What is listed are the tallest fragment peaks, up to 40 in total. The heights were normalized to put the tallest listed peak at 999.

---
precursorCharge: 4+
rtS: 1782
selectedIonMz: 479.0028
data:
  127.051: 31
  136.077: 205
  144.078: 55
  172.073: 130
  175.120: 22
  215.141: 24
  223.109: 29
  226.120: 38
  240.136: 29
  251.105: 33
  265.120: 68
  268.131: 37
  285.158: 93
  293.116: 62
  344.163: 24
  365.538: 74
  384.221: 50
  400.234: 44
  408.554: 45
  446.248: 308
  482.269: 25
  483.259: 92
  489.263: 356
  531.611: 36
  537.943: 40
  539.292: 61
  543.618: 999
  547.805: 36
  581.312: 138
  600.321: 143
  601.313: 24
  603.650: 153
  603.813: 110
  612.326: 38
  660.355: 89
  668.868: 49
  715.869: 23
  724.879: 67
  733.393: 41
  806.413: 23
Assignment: NGLYEIENGRPRNPAGR
How sure: confident
Error: +8.2 ppm
Explained intensity: 86%
Organism: Homo sapiens
Measured neutral mass: 1911.982 Da
Order taken from the database: N8-R10, P11-N13, P14-G16
Fragment assignments: imm. Y (136.077); a2 (144.078); b2 (172.073); y1 (175.120); int(PAG) (226.120); int(YE-CO) (265.120); b3-NH3 (268.131); b3 (285.158); int(YE) (293.116); y10 3+ (365.538); y7 2+ (384.221); y4 (400.234); y11 3+ (408.554); y12 3+ (446.248); y9-NH3 2+ (482.269); y13 3+ (489.263); y10-NH3 2+ (539.292); y14 3+ (543.618); y10 2+ (547.805); y15 3+ (581.312); y16 3+ (600.321); y11-NH3 2+ (603.813); y11 2+ (612.326); y12-NH3 2+ (660.355); y12 2+ (668.868); y13-NH3 2+ (724.879); y13 2+ (733.393); y14-NH3 2+ (806.413)

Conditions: In terms of species, the sample is from Homo sapiens. Protease for the digest: trypsin. These are HCD spectra.